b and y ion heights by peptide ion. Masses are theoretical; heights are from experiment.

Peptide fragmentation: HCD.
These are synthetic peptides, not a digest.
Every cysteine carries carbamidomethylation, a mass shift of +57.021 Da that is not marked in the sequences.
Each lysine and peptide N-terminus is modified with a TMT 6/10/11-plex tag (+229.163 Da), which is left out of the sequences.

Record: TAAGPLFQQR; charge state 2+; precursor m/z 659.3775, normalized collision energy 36
(175.119 50) y1
(303.178 11) y2
(331.218 41) b1
(402.255 46) b2
(431.236 9) y3
(473.292 49) b3
(530.314 100) b4
(578.305 11) y4
(627.366 14) b5
(691.389 5) y5
(740.450 93) b6
(788.441 17) y6
(845.463 38) y7
(887.519 40) b7
(916.500 38) y8
(987.537 55) y9
(1015.577 16) b8

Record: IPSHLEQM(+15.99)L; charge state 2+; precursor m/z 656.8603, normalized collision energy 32
(132.102 1) y1
(279.137 24) y2
(332.703 42) b4^2
(343.254 40) b1
(389.245 27) b5^2
(407.196 11) y3
(437.210 2) y7^2
(453.766 66) b6^2
(517.795 100) b7^2
(527.339 14) b3
(536.238 2) y4
(591.313 42) b8^2
(664.398 41) b4
(777.482 24) b5
(786.381 2) y6
(906.525 24) b6
(970.466 5) y8
(1034.583 7) b7

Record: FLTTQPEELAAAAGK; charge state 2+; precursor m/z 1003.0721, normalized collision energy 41
(376.276 21) y1
(377.239 100) b1
(433.297 39) y2
(490.323 48) b2
(504.334 30) y3
(575.371 24) y4
(591.370 30) b3
(646.409 18) y5
(692.418 16) b4
(717.446 12) y6
(820.477 19) b5
(830.530 5) y7
(959.572 3) y8
(1046.572 3) b7
(1175.615 3) b8
(1185.668 7) y10

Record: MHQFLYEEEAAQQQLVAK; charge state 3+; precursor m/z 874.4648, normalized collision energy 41
(313.668 57) b3^2
(361.211 17) b1
(376.276 64) y1
(387.202 77) b4^2
(443.744 56) b5^2
(447.313 100) y2
(498.270 41) b2
(525.276 19) b6^2
(546.381 64) y3
(589.797 30) b7^2
(626.328 51) b3
(654.318 26) b8^2
(659.465 39) y4
(718.840 19) b9^2
(754.358 8) b10^2
(773.397 49) b4
(787.524 16) y5
(886.481 44) b5
(915.582 6) y6
(1043.641 3) y7
(1049.544 14) b6
(1178.587 11) b7
(1307.629 5) b8

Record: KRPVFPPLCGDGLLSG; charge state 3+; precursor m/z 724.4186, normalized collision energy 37
(163.071 24) y2
(276.155 5) y3
(372.268 2) b2^2
(470.329 3) b4^2
(543.863 19) b5^2
(587.428 4) b1
(592.389 12) b6^2
(640.916 11) b7^2
(697.458 48) b8^2
(743.529 2) b2
(777.473 11) b9^2
(805.984 5) b10^2
(863.497 67) b11^2
(892.008 100) b12^2
(948.550 14) b13^2
(1086.719 6) b5

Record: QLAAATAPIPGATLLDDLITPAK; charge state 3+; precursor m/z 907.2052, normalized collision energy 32
(272.686 2) y3^2
(358.229 2) b1
(376.276 14) y1
(447.313 3) y2
(471.313 2) b2
(542.350 5) b3
(544.366 87) y3
(613.387 8) b4
(645.413 67) y4
(684.424 10) b5
(758.497 30) y5
(785.472 16) b6
(827.485 6) y14^2
(856.509 44) b7
(871.581 6) y6
(953.562 5) b8
(986.608 6) y7
(1066.646 100) b9
(1101.635 13) y8
(1214.719 8) y9
(1220.720 2) b11
(1291.757 4) b12
(1327.803 2) y10
(1392.805 3) b13
(1428.851 2) y11
(1505.889 1) b14
(1653.962 2) y14

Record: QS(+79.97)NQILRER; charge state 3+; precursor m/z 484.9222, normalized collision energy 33
(175.119 80) y1
(230.635 3) y3^2
(287.177 13) y4^2
(304.162 13) y2
(343.719 32) y5^2
(358.229 16) b1
(407.748 16) y6^2
(460.263 9) y3
(464.770 100) y7^2
(573.347 12) y4
(575.303 7) b7^2
(639.824 10) b8^2
(767.329 13) b4

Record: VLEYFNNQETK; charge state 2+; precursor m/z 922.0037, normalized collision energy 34
(329.239 100) b1
(376.276 45) y1
(442.323 53) b2
(477.323 56) y2
(555.293 1) y7^2
(571.365 88) b3
(606.366 23) y3
(734.425 58) y4
(848.468 20) y5
(881.497 21) b5
(962.510 28) y6
(995.540 13) b6
(1109.579 36) y7
(1237.641 10) b8
(1272.642 27) y8
(1366.684 11) b9
(1401.685 16) y9
(1467.732 4) b10
(1514.769 22) y10

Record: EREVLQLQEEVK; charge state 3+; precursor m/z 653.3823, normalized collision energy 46
(258.161 27) b2^2
(322.682 58) b3^2
(359.213 20) b1
(372.216 27) b4^2
(376.276 100) y1
(428.758 24) b5^2
(475.344 42) y2
(492.787 67) b6^2
(515.314 13) b2
(549.329 14) b7^2
(604.387 27) y3
(613.359 14) b8^2
(644.357 17) b3
(677.880 6) b9^2
(733.429 24) y4
(743.425 23) b4
(856.509 34) b5
(861.488 6) y5
(984.568 34) b6
(1097.652 6) b7

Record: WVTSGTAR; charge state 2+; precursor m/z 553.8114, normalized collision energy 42
(175.119 100) y1
(246.156 7) y2
(347.204 3) y3
(404.225 8) y4
(416.250 39) b1
(491.257 7) y5
(515.318 25) b2
(592.305 15) y6
(616.366 16) b3
(691.373 27) y7
(703.398 11) b4
(760.419 18) b5
(861.467 11) b6